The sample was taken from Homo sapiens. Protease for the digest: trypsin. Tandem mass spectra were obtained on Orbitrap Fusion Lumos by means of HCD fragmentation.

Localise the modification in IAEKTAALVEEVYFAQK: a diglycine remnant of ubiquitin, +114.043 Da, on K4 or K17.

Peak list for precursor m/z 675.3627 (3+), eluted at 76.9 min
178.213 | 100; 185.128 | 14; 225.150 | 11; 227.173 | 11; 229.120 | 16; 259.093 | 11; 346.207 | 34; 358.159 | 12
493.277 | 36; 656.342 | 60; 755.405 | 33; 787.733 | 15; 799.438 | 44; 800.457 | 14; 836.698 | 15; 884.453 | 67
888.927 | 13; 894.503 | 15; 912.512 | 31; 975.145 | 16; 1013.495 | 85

IAEK(gg)TAALVEEVYFAQK, modified at K4. y5 at 656.342, y7 at 884.453 and y8 at 1013.495 can be matched with the modification on K4, but not with it on K17.

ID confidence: 0.99
Peaks accounted for: 1013.50 is y8 | 884.45 is y7 | 656.34 is y5 | 799.44 is b7 | 493.28 is y4 | 346.21 is y3 | 755.41 is y6 | 912.51 is b8 | 229.12 is internal VE | 894.50 is b8-18 | 185.13 is b2 | 358.16 is internal VEE | 259.09 is internal EE